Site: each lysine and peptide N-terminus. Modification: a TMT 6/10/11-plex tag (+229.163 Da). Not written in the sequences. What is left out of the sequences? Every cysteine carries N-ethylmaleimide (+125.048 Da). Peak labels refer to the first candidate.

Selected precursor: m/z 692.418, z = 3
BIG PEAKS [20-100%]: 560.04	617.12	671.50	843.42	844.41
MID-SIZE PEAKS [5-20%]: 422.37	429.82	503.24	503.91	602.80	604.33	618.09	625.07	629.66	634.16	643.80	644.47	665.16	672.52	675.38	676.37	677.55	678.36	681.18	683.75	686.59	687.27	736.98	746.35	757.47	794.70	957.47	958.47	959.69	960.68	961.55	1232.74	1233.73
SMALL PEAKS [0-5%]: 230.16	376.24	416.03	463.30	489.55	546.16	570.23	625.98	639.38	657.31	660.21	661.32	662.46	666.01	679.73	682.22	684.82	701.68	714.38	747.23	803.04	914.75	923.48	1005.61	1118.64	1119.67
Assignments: [(376.24, "y1 +K"), (604.33, "y2 +C"), (675.38, "y3 +A"), (746.35, "y4 +A"), (843.42, "y5 +P"), (422.37, "y5^2"), (957.47, "y6 +N"), (429.82, "b4^2"), (1005.61, "b5 +F"), (503.24, "b5^2"), (1118.64, "b6 +L"), (560.04, "b6^2"), (1232.74, "b7 +N"), (617.12, "b7^2"), (657.31, "y3-H2O"), (676.37, "y3 13C"), (747.23, "y4 13C"), (844.41, "y5 13C"), (958.47, "y6 13C"), (1233.73, "b7 13C")]
Candidate peptides:
1) KATVFLNPAACK - 0.99
Mods: only the fixed ones; Elemental formula: C87[13C]12H162N19[15N]3O23S; Theoretical neutral mass: 2074.2218 Da; Protein match: Acylglycerol kinase, mitochondrial (Agk, Q9ESW4); Measured neutral mass: 2074.232 Da

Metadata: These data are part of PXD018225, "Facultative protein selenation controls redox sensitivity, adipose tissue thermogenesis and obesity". Sample species: Mus musculus. Enzyme used for proteolysis: trypsin. Acquisition: CID on LTQ Orbitrap Velos. MS2 resolution: low (0.5 m/z tolerance).